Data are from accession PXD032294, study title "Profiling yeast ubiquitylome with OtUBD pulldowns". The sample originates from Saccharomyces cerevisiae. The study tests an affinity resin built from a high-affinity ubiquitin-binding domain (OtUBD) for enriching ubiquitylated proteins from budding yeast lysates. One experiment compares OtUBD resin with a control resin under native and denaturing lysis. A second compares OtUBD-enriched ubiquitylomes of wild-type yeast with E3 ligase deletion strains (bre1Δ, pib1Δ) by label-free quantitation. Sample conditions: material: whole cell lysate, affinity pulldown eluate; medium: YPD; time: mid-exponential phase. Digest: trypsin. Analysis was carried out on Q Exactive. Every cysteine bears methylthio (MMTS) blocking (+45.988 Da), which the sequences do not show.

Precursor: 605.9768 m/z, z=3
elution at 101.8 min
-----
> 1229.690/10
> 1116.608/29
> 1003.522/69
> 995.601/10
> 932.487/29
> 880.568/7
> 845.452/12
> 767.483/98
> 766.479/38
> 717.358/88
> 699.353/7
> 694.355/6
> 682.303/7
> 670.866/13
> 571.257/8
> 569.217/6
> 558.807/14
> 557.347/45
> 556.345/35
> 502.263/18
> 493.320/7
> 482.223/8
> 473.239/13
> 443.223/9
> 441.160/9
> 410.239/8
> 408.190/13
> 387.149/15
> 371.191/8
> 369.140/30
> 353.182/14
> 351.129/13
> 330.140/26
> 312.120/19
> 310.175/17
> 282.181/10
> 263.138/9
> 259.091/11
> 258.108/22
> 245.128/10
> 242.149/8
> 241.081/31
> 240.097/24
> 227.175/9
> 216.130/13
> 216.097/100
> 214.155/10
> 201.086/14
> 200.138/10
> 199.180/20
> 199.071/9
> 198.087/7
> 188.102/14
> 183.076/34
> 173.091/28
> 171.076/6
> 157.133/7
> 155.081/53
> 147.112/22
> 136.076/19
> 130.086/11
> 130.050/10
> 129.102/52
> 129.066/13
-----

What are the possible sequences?
* EAEEQLIASKPFYYK	99%

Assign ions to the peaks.
y1 147.112, y2 310.175, y3 473.239, y5 717.358, y6 845.452, y7 932.487, y8 1003.522, y8^2 502.263, y9 1116.608, y9^2 558.807, y10 1229.690, b2 201.086, y1-H2O 129.102, y1-NH3 130.086, y11-NH3^2 670.866, b2-H2O 183.076, b3-H2O 312.120, b4-H2O 441.160, b5-H2O 569.217, b6-H2O 682.303, a2 173.091, int. EQL-H2O 353.182, int. EEQ-H2O 369.140, int. EQL 371.191, int. EEQ 387.149, int. PFY 408.190, int. PFYY 571.257, immonium Y 136.076

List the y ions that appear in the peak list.
y1, y2, y3, y5, y6, y7, y8, y9 and y10.

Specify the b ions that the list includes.
b2.